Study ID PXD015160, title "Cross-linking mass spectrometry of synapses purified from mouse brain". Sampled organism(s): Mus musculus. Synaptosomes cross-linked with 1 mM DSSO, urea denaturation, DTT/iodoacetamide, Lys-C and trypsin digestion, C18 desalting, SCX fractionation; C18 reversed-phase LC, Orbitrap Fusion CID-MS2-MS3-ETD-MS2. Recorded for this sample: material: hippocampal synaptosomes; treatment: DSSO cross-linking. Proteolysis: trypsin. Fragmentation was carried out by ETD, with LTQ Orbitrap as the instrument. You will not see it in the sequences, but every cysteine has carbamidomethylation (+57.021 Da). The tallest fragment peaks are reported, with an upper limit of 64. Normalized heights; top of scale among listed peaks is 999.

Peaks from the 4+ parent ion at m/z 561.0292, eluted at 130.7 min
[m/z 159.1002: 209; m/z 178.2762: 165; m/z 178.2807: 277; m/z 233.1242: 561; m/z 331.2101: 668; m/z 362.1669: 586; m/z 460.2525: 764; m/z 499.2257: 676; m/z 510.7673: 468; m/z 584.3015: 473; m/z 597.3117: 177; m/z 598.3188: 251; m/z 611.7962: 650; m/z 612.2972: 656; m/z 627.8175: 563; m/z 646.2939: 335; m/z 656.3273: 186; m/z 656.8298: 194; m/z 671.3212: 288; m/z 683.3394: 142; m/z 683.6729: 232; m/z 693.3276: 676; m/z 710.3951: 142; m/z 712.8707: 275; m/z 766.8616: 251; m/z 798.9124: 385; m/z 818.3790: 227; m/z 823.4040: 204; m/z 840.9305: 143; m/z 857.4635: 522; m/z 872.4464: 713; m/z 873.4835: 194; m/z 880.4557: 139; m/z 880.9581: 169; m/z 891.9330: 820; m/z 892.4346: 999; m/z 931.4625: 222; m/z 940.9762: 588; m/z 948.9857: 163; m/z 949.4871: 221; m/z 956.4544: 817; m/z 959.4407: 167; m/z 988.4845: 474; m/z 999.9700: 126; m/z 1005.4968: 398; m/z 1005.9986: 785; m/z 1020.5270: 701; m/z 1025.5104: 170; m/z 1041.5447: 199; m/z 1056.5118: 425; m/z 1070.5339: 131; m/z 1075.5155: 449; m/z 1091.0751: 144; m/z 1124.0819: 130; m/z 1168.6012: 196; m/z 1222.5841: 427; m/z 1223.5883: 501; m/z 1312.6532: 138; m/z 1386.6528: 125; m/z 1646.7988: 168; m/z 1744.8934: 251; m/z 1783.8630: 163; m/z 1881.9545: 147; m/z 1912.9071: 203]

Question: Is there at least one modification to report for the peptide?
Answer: Modifications to report: none.

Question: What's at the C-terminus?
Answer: Lysine (K).

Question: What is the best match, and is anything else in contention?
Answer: SQEHFTALGSFYFLHESLK (confident, 99%)

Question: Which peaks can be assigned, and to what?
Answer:
892.4346	c15++ isotope
891.9330	c15++
956.4544	c16++
1005.9986	z17++ isotope
460.2525	z4+
872.4464	z15++
1020.5270	z8+
499.2257	c4+
693.3276	c12++
331.2101	z3+
612.2972	c11++ isotope
611.7962	c11++
940.9762	z16++
362.1669	c3+
627.8175	z10++
233.1242	c2+
857.4635	z7+
1223.5883	c11+ isotope
988.4845	c9+
584.3015	z9++
510.7673	z8++
1075.5155	c10+
1222.5841	c11+
1056.5118	c18++
1005.4968	z17++
798.9124	z14++
646.2939	c5+
712.8707	z12++
598.3188	z5+H+
766.8616	c13++
1744.8934	z15+H+
818.3790	c7+
931.4625	c8+
823.4040	c14++
1168.6012	z9+H+
656.8298	z11++ isotope
873.4835	y7+
656.3273	z11++
597.3117	z5+
1881.9545	z16+H+
710.3951	z6+
1312.6532	z11+H+
999.9700	c17++

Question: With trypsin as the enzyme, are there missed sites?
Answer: Zero missed sites.